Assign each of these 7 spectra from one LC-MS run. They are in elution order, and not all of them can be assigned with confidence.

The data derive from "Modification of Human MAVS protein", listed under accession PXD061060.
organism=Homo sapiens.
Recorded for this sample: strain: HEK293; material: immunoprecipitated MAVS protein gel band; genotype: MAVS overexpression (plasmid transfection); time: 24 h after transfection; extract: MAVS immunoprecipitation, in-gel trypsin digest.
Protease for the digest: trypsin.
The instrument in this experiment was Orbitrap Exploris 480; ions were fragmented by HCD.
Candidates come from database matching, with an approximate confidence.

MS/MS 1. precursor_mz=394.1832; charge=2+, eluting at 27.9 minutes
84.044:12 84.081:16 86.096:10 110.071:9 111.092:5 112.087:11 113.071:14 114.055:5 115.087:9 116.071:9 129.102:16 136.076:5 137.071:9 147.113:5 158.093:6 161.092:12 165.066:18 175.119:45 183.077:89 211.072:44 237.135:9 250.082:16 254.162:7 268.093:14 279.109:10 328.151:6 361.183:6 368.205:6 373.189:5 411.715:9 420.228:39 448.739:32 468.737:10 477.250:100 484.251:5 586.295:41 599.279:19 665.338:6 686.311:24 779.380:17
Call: TSDRPPD - strong
Mods: none | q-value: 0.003 | Protein: Mitochondrial antiviral-signaling protein (MAVS, Q7Z434) | Taxon: Homo sapiens
Fragment matches: imm(R-17) (112.087), a2 (161.092), y3 (328.151), y4 (484.251), y5 (599.279), y6 (686.311)

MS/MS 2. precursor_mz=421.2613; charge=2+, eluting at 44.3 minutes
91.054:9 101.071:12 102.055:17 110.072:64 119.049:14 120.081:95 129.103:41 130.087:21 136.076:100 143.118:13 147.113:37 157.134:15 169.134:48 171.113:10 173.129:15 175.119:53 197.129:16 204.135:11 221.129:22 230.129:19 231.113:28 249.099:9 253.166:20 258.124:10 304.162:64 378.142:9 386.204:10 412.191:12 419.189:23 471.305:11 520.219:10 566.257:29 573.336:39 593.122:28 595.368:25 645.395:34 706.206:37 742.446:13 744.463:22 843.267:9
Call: PVNTVALK - moderate
Fragment matches: y1-18 (129.103), y1-17 (130.087), y1 (147.113), a2 (169.134), b2 (197.129), y6 (645.395), y7 (744.463)

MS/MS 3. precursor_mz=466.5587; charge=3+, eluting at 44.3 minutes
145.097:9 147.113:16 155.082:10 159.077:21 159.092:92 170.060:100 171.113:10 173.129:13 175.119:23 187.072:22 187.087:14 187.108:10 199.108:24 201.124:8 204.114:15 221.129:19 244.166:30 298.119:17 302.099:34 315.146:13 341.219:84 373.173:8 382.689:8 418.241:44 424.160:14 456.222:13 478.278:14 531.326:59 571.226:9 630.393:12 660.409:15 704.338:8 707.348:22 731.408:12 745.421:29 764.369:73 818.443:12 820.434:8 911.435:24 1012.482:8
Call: WQATFGGGDHPPK - very strong
Mods: none | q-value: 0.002 | Protein: Glutathione S-transferase class-mu 26 kDa isozyme (P08515) | Taxon: Schistosoma japonicum
Fragment matches: y1 (147.113), imm(W) (159.092), y3^2+ (171.113), y2 (244.166), b2-17 (298.119), b2 (315.146), y3 (341.219), y8^2+ (382.689), y9^2+ (456.222), y4 (478.278), y7 (707.348), y8 (764.369), y9 (911.435), y10 (1012.482)

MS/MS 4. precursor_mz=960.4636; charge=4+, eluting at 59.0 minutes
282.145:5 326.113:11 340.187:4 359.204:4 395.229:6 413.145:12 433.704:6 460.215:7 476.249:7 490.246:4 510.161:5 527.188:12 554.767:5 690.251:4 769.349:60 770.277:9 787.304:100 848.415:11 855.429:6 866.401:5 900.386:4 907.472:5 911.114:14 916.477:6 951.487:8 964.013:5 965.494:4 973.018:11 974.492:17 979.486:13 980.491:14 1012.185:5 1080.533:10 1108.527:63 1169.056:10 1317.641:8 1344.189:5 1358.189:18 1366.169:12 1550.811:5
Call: TSDRPPDPLEPPSLPAERPGPPTPAAAHSIPYNSC[Trioxidation]R - weak
Fragment matches: internal PPS (282.145), y2 (326.113), internal PLE (340.187), internal PPSL (395.229), y3 (413.145), b8^2+ (433.704), b4 (460.215), b9^2+ (490.246), y4-17 (510.161), y4 (527.188), b10^2+ (554.767), y5 (690.251), b7 (769.349), y6-17 (770.277), y6 (787.304), b8 (866.401), y7 (900.386), y26^3+ (911.114), b28^3+ (951.487), b9 (979.486), b29^3+ (980.491), a10 (1080.533), b10 (1108.527), y22^2+ (1169.056), y25^2+ (1317.641), b27^2+ (1358.189), y26^2+ (1366.169)

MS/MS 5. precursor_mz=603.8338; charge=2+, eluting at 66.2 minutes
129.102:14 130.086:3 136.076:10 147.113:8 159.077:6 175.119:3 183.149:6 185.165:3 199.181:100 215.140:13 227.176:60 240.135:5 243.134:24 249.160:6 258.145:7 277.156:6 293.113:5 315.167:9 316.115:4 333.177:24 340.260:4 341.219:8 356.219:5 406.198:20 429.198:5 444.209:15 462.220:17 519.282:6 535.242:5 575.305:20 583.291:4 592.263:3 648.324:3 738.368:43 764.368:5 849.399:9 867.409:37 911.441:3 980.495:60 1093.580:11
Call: LLLEYLEE[Carbamidomethyl]K - moderate
Fragment matches: y1-18 (129.102), y1-17 (130.086), imm(Y) (136.076), y1 (147.113), a2 (199.181), internal LE-28 (215.140), b2 (227.176), internal LE (243.134), internal YL-28 (249.160), internal YL (277.156), internal EY (293.113), y2-18 (315.167), internal EE[Carbamidomethyl] (316.115), y2 (333.177), b3 (340.260), internal LLE (356.219), internal LEY (406.198), internal LEE[Carbamidomethyl] (429.198), y3-18 (444.209), y3 (462.220), internal LLEY (519.282), internal EYLE (535.242), y4 (575.305), internal YLEE[Carbamidomethyl] (592.263), y5 (738.368), y6-18 (849.399), y6 (867.409), y7 (980.495), y8 (1093.580)

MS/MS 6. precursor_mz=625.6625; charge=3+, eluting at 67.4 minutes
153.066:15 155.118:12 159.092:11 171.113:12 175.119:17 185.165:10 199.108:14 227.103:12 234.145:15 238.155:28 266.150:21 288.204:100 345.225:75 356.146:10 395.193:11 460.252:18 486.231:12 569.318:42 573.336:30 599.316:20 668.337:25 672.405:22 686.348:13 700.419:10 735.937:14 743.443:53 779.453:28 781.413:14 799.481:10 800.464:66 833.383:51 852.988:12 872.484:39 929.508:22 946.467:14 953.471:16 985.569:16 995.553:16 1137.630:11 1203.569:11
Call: ERAEISM[Oxidation]LEGAVLD[Carbamidomethyl]IR - moderate
Fragment matches: internal AV (171.113), y1 (175.119), y2 (288.204), y3 (460.252), b4 (486.231), y4 (573.336), b5 (599.316), b6-18 (668.337), y5 (672.405), b6 (686.348), y6 (743.443), y7 (800.464), b7 (833.383), y8 (929.508), b8 (946.467), b11 (1203.569)

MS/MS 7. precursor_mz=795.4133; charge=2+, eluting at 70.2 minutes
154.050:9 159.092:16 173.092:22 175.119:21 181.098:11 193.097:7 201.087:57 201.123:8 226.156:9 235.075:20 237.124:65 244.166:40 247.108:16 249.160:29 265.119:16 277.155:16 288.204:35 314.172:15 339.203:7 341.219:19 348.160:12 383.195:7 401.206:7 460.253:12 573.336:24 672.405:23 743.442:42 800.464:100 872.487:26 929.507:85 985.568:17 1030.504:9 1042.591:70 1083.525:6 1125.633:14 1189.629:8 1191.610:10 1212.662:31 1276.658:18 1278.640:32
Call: AEISM[Oxidation]LEGAVLD[Carbamidomethyl]IR - moderate
Fragment matches: a2 (173.092), y1 (175.119), b2 (201.087), internal IS (201.123), internal SM[Oxidation] (235.075), y2 (288.204), b3 (314.172), internal GAVL (341.219), internal ISM[Oxidation] (348.160), b4-18 (383.195), b4 (401.206), y3 (460.253), y4 (573.336), y5 (672.405), y6 (743.442), y7 (800.464), y8 (929.507), y9 (1042.591), y10-64 (1125.633), y10 (1189.629), y11-64 (1212.662), y11 (1276.658)